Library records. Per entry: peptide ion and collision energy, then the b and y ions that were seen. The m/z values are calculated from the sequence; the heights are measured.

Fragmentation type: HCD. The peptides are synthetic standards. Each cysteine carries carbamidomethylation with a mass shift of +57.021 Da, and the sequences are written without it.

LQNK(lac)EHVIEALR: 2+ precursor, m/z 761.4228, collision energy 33
175.119;35 y1
242.150;43 b2
288.203;9 y2
356.193;15 b3
359.240;30 y3
419.251;9 y7^2+
461.243;2 b7^2+
483.772;1 y8^2+
488.283;32 y4
556.309;15 b4
582.306;1 b9^2+
583.830;14 y9^2+
601.367;56 y5
617.825;1 b10^2+
640.852;57 y10^2+
685.352;7 b5
700.435;50 y6
704.881;18 y11^2+
822.410;20 b6
837.494;100 y7
921.479;18 b7
966.537;80 y8
1034.563;9 b8
1163.605;9 b9
1166.653;33 y9
1234.643;8 b10
1280.696;94 y10
1347.727;4 b11

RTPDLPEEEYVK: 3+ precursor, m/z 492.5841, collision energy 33
147.113;9 y1
178.108;1 b3^2+
235.622;1 b4^2+
246.181;4 y2
258.156;4 b2
355.209;1 b3
409.245;4 y3
447.216;19 y7^2+
470.236;100 b4
538.287;4 y4
583.320;30 b5
667.330;9 y5
796.372;15 y6
809.415;1 b7
893.425;17 y7

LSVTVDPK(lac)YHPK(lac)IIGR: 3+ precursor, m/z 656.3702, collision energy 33
175.119;5 y1
201.123;21 b2
232.140;5 y2
300.192;2 b3
345.224;4 y3
378.242;2 y6^2+
401.239;3 b4
446.772;3 y7^2+
458.309;3 y4
528.303;2 y8^2+
606.817;1 b10^2+
628.362;7 y9^2+
658.425;2 y5
676.888;100 y10^2+
734.401;23 y11^2+
755.401;1 b12^2+
755.477;49 y6
783.936;8 y12^2+
834.459;15 y13^2+
868.485;2 b14^2+
883.994;4 y14^2+
892.536;25 y7
912.504;1 b8
927.510;3 y15^2+
1055.600;18 y8
1212.626;2 b10
1255.716;3 y9
1352.769;14 y10
1467.795;5 y11

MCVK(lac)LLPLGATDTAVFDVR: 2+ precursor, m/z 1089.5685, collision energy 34
175.119;38 y1
274.187;53 y2
389.214;3 y3
536.283;3 y4
628.841;2 b11^2+
706.388;2 y6
807.436;20 y7
922.463;3 y8
1023.511;3 y9
1151.569;12 y11
1264.653;4 y12
1361.706;100 y13
1474.790;16 y14
1587.874;7 y15
1787.990;3 y16

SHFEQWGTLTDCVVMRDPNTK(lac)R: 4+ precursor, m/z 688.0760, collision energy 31
175.119;7 y1
225.098;18 b2
251.108;1 b4^2+
315.138;2 b5^2+
344.193;3 y5^2+
372.167;9 b3
375.235;2 y2
401.706;1 y6^2+
408.177;2 b6^2+
436.688;3 b7^2+
479.757;2 y7^2+
487.212;3 b8^2+
501.209;6 b4
545.277;11 y8^2+
594.278;2 b10^2+
594.811;19 y9^2+
629.268;21 b5
644.346;11 y10^2+
687.378;100 y5
707.679;3 y17^3+
781.341;1 b13^2+
792.356;2 b20^3+
793.379;1 y19^3+
815.347;6 b6
830.875;1 b14^2+
842.402;2 y20^3+
872.369;5 b7
888.088;1 y21^3+
888.940;1 y14^2+
958.506;1 y7
967.975;7 y16^2+
973.416;7 b8
1086.500;1 b9
1288.089;1 b21^2+
1302.575;1 b11

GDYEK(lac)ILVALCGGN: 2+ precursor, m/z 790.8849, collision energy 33
133.061;68 y1
173.056;30 b2
190.082;24 y2
247.104;38 y3
336.119;20 b3
465.162;23 b4
531.279;100 b9^2+
665.278;63 b5
778.362;64 b6
891.446;21 b7
990.514;16 b8
1061.551;14 b9

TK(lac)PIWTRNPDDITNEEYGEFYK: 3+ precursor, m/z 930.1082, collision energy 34
147.113;18 y1
229.126;1 y3^2+
302.171;88 b2
310.176;35 y2
399.224;7 b3
457.245;33 y3
512.308;4 b4
586.287;9 y4
643.309;36 y5
698.846;1 b11^2+
806.372;36 y6
917.394;4 y15^2+
935.415;19 y7
955.536;2 b7
995.445;3 y16^2+
1045.969;9 y17^2+
1064.457;12 y8
1069.579;5 b8
1139.008;25 y18^2+
1178.500;20 y9
1195.550;7 y19^2+
1244.077;100 y20^2+
1279.548;24 y10
1392.632;16 y11
1396.686;7 b11
1507.659;12 y12
1719.738;6 y14
1989.882;1 y16

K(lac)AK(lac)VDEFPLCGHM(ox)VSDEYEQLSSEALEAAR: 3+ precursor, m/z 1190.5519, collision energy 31
175.119;9 y1
246.156;3 y2
272.160;25 b2
280.164;1 y5^2+
286.176;1 b4^2+
317.193;13 y3
472.277;100 b3
559.320;7 y5
571.345;37 b4
630.357;14 y6
686.372;6 b5
759.400;8 y7
815.415;8 b6
846.432;10 y8
933.464;42 y9
962.483;10 b7
987.950;7 b16^2+
1046.548;22 y10
1090.992;2 y19^2+
1172.620;2 b9
1174.606;7 y11
1199.518;1 y21^2+
1303.649;5 y12
1304.586;5 y23^2+
1389.672;3 b11
1466.712;2 y13
1595.755;2 y14
1710.782;3 y15
1797.814;6 y16
1896.882;1 y17

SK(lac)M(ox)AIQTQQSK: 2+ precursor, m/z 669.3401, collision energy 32
147.113;8 y1
234.145;27 y2
288.155;100 b2
310.160;1 b5^2+
362.203;12 y3
416.730;1 y7^2+
435.191;25 b3
452.248;1 y8^2+
490.262;13 y4
506.228;24 b4
525.766;5 y9^2+
552.771;1 b9^2+
591.310;44 y5
596.287;1 b10^2+
619.312;11 b5
625.824;6 y10^2+
719.368;52 y6
747.371;1 b6
832.452;38 y7
848.418;2 b7
903.489;45 y8
976.477;1 b8
1050.525;53 y9
1104.535;1 b9

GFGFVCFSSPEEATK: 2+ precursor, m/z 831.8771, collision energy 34
147.113;12 y1
205.097;74 b2
248.160;17 y2
262.119;100 b3
319.198;26 y3
381.187;64 y7^2+
409.187;26 b4
448.240;23 y4
508.255;7 b5
577.283;4 y5
668.286;2 b6
674.336;87 y6
761.368;40 y7
815.354;1 b7
848.400;63 y8
995.468;48 y9
1155.499;62 y10
1254.567;22 y11
1401.635;1 y12
1458.657;1 y13

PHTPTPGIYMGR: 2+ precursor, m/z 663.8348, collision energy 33
175.119;6 y1
235.119;100 b2
336.167;10 b3
397.205;2 y7^2+
526.244;2 y4
639.328;2 y5
696.350;3 y6
793.403;15 y7
991.503;63 y9
1092.551;24 y10
1229.609;2 y11

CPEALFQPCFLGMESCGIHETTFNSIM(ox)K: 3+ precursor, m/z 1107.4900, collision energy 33
147.113;19 y1
258.091;3 b2
294.148;100 y2
407.232;22 y3
494.264;42 y4
608.307;31 y5
612.290;12 y10^2+
697.343;8 y12^2+
755.376;23 y6
856.423;25 y7
957.471;33 y8
1086.514;48 y9
1223.573;67 y10
1393.678;21 y12
1420.639;12 b12

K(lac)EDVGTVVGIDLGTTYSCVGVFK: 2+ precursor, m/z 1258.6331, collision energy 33
147.113;13 y1
294.181;31 y2
330.166;40 b2
445.193;100 b3
450.271;40 y4
544.261;35 b4
549.340;18 y5
601.283;12 b5
702.330;15 b6
1218.582;9 y11
1616.799;9 y15